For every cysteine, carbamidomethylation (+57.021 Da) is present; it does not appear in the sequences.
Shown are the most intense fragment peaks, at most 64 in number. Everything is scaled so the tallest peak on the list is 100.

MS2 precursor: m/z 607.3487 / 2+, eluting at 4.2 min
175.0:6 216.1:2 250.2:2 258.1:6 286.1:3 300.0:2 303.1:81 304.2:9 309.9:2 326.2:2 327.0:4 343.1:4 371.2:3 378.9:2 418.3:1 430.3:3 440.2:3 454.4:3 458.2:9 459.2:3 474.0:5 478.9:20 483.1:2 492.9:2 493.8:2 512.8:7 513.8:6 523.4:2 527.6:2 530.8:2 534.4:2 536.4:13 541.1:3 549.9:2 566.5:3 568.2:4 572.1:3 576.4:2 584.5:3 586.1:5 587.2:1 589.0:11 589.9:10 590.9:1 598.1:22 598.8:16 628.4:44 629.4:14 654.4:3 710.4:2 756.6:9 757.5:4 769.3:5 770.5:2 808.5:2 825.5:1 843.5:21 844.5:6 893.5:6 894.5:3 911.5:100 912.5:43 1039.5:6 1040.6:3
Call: AADLSKPIDKR
Probability correct: 0.99
Not ruled out: -
PTMs: none
Theoretical neutral mass: 1212.6826 Da
Error: +0.2 ppm
Matched intensity: 76%
Bonds covered: 8 of 10
Order not shown by the fragments: P7-I8
Ions assigned:
175.0,y1
258.1,b3
286.1,y2-17
303.1,y2
343.1,a4
371.2,b4
378.9,y6^2
418.3,y3
430.3,a5
440.2,b5-18
458.2,b5
459.2,b5+i
478.9,y8^2
536.4,y9^2
598.1,precursor-18^2
628.4,y5
629.4,y5+i
756.6,y6
757.5,y6+i
843.5,y7
844.5,y7+i
893.5,b9-18
911.5,b9
912.5,b9+i
1039.5,b10
1040.6,b10+i

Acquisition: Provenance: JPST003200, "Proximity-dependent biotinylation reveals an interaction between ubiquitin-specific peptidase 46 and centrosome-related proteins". The sample is from Mus musculus. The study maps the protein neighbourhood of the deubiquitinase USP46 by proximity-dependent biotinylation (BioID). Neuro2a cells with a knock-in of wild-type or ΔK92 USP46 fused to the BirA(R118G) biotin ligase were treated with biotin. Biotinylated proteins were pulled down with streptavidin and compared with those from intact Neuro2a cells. Sample details: strain: Neuro2a; material: cells; treatment: biotin; extract: streptavidin pull-down, SDS-PAGE gel slice, in-gel trypsin digest; method: nanoLC C18, LTQ-Orbitrap Velos Pro, data-dependent CID. Digestion was done with trypsin. The fragment scans are low resolution (about ±0.5 m/z).